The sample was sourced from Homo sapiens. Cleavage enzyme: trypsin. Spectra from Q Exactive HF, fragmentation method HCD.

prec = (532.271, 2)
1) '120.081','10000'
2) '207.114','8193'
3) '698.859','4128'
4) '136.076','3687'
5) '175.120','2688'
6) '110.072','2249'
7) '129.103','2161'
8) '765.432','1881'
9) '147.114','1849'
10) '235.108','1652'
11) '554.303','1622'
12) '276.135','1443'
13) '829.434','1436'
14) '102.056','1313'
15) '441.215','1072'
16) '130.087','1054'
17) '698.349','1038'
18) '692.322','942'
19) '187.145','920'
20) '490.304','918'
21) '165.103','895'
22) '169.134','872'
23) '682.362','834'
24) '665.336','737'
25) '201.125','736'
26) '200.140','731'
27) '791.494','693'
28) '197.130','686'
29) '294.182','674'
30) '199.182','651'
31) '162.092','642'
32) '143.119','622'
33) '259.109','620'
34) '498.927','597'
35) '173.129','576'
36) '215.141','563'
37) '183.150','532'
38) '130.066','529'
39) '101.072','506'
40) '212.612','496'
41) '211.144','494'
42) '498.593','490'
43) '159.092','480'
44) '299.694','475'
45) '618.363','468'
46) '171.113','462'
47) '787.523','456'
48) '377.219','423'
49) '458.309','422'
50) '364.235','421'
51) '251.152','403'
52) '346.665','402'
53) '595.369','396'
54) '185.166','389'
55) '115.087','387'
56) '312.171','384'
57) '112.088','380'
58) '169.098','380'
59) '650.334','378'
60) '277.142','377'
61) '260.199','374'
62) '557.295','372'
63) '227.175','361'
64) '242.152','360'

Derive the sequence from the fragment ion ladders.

Precursor (2+) at m/z 532.271: neutral mass 1062.527 Da.

y series, reading in from the C-terminus, initial value water plus a proton (19.018):
y1 147.114: +128.096 = K
y2 294.182: +147.068 = F
y3 441.215: +147.033 = M(+15.99)
y4 554.303: +113.088 = L/I
y5 682.362: +128.059 = Q
y6 829.434: +147.072 = F
Mass difference, last y ion to MH+: 234.10 = possibly A + Y, or F + S, or H + P (order not shown)

So far the sequence reads [gap 234.10]FQLM[Oxidation]FK, with masses in place of the unread parts. Leu and Ile weigh the same, so both are written L.

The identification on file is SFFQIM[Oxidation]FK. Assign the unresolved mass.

The gap of 234.10 is SF, calculated 234.100.
Its calculated mass is 1062.521 Da, and the precursor gives 1062.527.

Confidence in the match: very high
Assignments: 120.081 (immonium F) | 207.114 (a2) | 129.103 (y1-18) | 765.432 (y6-64) | 147.114 (y1) | 235.108 (b2) | 554.303 (y4) | 829.434 (y6) | 441.215 (y3) | 130.087 (y1-17) | 490.304 (y4-64) | 682.362 (y5) | 665.336 (y5-17) | 294.182 (y2) | 101.072 (immonium Q) | 618.363 (y5-64) | 377.219 (y3-64)